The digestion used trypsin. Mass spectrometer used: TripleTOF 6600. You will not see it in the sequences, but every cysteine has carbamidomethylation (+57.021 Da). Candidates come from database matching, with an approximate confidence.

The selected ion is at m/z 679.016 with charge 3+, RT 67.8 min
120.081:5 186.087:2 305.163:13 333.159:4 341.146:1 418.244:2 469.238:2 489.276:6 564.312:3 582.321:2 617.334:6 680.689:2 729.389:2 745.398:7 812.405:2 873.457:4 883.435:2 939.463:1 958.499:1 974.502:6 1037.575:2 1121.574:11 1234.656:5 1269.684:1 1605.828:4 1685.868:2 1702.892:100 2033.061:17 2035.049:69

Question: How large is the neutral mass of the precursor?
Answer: 2034.026 Da, i.e. (m/z − 1.00728) × 3.

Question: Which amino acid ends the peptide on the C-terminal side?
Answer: That is arginine (R).

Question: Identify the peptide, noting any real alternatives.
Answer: AGGFPGADKIFTQQQAGVSR
P(correct): 99%

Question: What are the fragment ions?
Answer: 1702.892 = y16, 2035.049 = parent, 305.163 = a4, 1121.574 = y10, 745.398 = y7, 974.502 = y9, 617.334 = y6, 489.276 = y5, 1234.656 = y11, 120.081 = Imm-F, 1605.828 = y15, 333.159 = b4, 873.457 = y8, 1685.868 = y16-NH3, 418.244 = y4, 186.087 = b3, 341.146 = PGAD internal

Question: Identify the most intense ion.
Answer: You are looking at y16 at m/z 1702.892, which corresponds to the last 16 residues (PGADKIFTQQQAGVSR), charge 1+.

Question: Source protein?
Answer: aminomethyltransferase (gcvT_2, A0A5E6MPP2), residues 270 to 289.